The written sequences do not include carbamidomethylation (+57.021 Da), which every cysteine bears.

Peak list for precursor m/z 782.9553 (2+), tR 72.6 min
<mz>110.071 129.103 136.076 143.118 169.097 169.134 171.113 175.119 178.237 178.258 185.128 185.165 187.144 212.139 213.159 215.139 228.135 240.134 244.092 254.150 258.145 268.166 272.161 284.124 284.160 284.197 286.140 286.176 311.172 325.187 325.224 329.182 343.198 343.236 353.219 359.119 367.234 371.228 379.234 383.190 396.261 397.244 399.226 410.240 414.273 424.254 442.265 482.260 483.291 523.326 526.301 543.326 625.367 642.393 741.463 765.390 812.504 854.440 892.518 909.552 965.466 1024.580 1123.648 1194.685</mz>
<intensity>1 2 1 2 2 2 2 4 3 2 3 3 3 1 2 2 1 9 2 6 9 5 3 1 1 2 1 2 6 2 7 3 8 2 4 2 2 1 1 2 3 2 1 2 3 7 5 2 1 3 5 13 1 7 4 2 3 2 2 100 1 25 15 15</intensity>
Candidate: VGTIAVDPAVVPLGTR
Est. probability: 99%
Elemental formula: C70H121N19O21; Error: -1.5 ppm; Intensity explained: 83%; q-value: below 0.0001
Labelled peaks: 909.552 y(9), 1024.580 y(10), 1194.685 y(12), 1123.648 y(11), 543.326 y(5), 258.145 b(3), 240.134 b(3)-18, 343.198 GTIA internal, 642.393 y(6), 424.254 b(5)-18, 254.150 GTI-18 internal, 268.166 PAV internal, 442.265 b(5), 526.301 y(5)-17, 175.119 y(1), 353.219 b(4)-18, 741.463 y(7), 187.144 TI-28 internal, 185.128 IA internal, 272.161 GTI internal, 812.504 y(8), 414.273 a(5), 523.326 b(6)-18, 171.113 AV internal, 383.190 AVDP internal, 343.236 a(4), 892.518 y(9)-17, 143.118 AV-28 internal, 129.103 a(2), 286.176 TIA internal, 284.197 IAV internal, 215.139 TI internal, 169.097 PA internal, 367.234 PAVV internal, 286.140 AVD internal, 284.124 DPA internal, 399.226 IAVD internal, 371.228 b(4), 625.367 y(6)-17

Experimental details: Sample: Moorella thermoacetica ATCC 39073. Sample conditions: strain: ATCC 39073. For digestion, trypsin was used. MS2 spectra: HCD, acquired on Orbitrap Fusion Lumos.